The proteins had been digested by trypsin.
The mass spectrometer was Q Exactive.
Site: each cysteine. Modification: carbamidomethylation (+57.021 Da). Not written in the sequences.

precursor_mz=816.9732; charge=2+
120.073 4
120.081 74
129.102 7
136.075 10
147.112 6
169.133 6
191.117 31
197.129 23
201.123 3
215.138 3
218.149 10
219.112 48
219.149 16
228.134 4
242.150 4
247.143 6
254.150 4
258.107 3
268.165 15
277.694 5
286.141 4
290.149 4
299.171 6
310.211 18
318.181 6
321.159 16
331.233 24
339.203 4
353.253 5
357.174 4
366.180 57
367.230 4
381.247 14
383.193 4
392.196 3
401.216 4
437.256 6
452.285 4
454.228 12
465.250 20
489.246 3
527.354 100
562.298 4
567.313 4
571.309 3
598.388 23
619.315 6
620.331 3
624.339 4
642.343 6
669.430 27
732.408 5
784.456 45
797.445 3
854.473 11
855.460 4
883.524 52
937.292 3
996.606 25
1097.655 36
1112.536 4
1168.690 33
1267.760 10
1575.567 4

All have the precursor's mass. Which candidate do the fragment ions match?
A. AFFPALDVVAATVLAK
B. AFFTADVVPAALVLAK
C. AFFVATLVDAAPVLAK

The answer is C, AFFVATLVDAAPVLAK.

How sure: high
Annotation: {"immonium F": 120.081, "y1-H2O": 129.102, "y1": 147.112, "PV-CO internal": 169.133, "a2": 191.117, "PV internal": 197.129, "y2-NH3": 201.123, "TL internal": 215.138, "y2": 218.149, "b2": 219.112, "FV-CO internal": 219.149, "FV internal": 247.143, "DAA internal": 258.107, "APV internal": 268.165, "VDA internal": 286.141, "PVL internal": 310.211, "FVA internal": 318.181, "y3": 331.233, "AAPV internal": 339.203, "VDAA internal": 357.174, "b3": 366.180, "APVL internal": 381.247, "a4": 437.256, "b4": 465.250, "y5": 527.354, "y6": 598.388, "b6-H2O": 619.315, "y7": 669.430, "b7-H2O": 732.408, "y8": 784.456, "y9": 883.524, "y10": 996.606, "y11": 1097.655, "y12": 1168.690, "y13": 1267.760}